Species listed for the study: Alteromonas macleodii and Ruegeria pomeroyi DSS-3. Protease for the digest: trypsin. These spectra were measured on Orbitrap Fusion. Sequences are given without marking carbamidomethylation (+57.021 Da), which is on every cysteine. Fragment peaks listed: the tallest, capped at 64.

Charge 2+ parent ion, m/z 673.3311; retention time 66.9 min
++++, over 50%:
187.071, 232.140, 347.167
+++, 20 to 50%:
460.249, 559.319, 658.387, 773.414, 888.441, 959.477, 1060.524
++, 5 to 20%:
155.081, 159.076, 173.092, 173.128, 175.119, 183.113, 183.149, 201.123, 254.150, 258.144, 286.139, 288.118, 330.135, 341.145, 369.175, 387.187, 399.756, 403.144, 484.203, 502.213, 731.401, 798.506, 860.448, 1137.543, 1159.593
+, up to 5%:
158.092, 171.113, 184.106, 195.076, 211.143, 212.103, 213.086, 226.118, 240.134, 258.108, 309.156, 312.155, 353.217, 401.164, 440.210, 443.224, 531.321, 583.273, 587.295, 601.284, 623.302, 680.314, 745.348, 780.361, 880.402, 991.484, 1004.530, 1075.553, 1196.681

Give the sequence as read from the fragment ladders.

With m/z 673.3311 and charge 2+, the precursor has a neutral mass of 1344.648 Da.

y ladder, read from the C-terminal end, beginning with water plus a proton (19.018):
y1 175.119: +156.101 = R
y2 232.140: +57.021 = G
y3 347.167: +115.027 = perhaps D
y4 460.249: +113.082 = L/I
y5 559.319: +99.070 = V
y6 658.387: +99.068 = V
y7 773.414: +115.027 = D
y8 888.441: +115.027 = D
y9 959.477: +71.036 = A
y10 1060.524: +101.047 = T
y11 1159.593: +99.069 = V
Whole peptide (MH+) minus the last y ion: 186.06 = maybe W, or A + D, or E + G; order not shown

The b-ion series, read from the N-terminus, with a start of 1.007 (one proton):
b? 187.071: +186.064 = maybe W, or A + D, or E + G; order not shown
b? 286.139: +99.068 = V
b? 387.187: +101.048 = T

These steps get as far as [186.064 Da]VTADDVVL[115.027 Da]GR, leaving the gaps open. Any L could be I.

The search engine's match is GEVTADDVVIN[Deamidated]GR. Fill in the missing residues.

GE accounts for the 186.064 gap (calc. 186.064).
N[Deamidated] accounts for the 115.027 gap (calc. 115.027).
The whole peptide comes to 1344.652 Da, against 1344.648 measured.

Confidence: almost certain, 99%
Fragment annotation: {"y_1": 175.119, "y_2": 232.140, "y_3": 347.167, "y_4": 460.249, "y_5": 559.319, "y_6": 658.387, "y_7": 773.414, "y_8": 888.441, "y_9": 959.477, "y_10": 1060.524, "y_11": 1159.593, "b_2": 187.071, "b_3": 286.139, "b_4": 387.187, "y_1-NH3": 158.092, "y_4-NH3": 443.224, "b_4-H2O": 369.175, "b_5-H2O": 440.210, "a_2": 159.076, "a_3": 258.144, "TA-H2O internal": 155.081, "TA internal": 173.092, "VT-CO internal": 173.128, "VT-H2O internal": 183.113, "VT internal": 201.123, "TAD internal": 288.118, "ADDV internal": 401.164, "TADD internal": 403.144}